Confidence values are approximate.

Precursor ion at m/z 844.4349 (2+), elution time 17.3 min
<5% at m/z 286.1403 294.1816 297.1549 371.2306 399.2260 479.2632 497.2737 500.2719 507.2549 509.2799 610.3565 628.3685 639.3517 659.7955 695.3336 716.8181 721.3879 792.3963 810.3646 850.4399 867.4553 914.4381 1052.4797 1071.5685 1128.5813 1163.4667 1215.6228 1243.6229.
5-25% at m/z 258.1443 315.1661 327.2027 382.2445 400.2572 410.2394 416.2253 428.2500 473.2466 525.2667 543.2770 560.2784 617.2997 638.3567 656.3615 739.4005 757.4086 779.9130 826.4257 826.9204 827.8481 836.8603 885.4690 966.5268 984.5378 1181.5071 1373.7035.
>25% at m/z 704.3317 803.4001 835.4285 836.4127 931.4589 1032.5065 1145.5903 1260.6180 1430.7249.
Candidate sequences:
- EKGLDLTQVSGSGPSGR (99%)
Formula: C69H118N22O27 | Theoretical neutral mass: 1686.8537 Da | Precursor error: +0.9 ppm | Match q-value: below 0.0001 | Source protein: Acetyltransferase component of pyruvate dehydrogenase complex (pdhC, Q1D8Y6) | Protein's organism: Myxococcus xanthus | Observed mass: 1686.855 Da
Assigned peaks:
416.2253 → y4
473.2466 → y5
560.2784 → y6
617.2997 → y7
704.3317 → y8
803.4001 → y9
931.4589 → y10
1032.5065 → y11
1145.5903 → y12
1260.6180 → y13
1373.7035 → y14
1430.7249 → y15
779.9130 → y16++
258.1443 → b2
315.1661 → b3
428.2500 → b4
543.2770 → b5
656.3615 → b6
757.4086 → b7
885.4690 → b8
984.5378 → b9
1071.5685 → b10
1128.5813 → b11
1215.6228 → b12
914.4381 → y10-NH3
297.1549 → b3-H2O
410.2394 → b4-H2O
525.2667 → b5-H2O
638.3567 → b6-H2O
739.4005 → b7-H2O
867.4553 → b8-H2O
966.5268 → b9-H2O
400.2572 → a4
628.3685 → a6
835.4285 → precursor-H2O++
286.1403 → int(GLD)
399.2260 → int(GLDL)

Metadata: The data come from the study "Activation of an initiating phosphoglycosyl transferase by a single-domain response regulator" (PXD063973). Sample source (organism): Myxococcus xanthus DK 1622. Sample conditions: strain: DK1622 background; material: cells. Digested with trypsin. The spectra come from Orbitrap Exploris 480, and fragmentation was by HCD.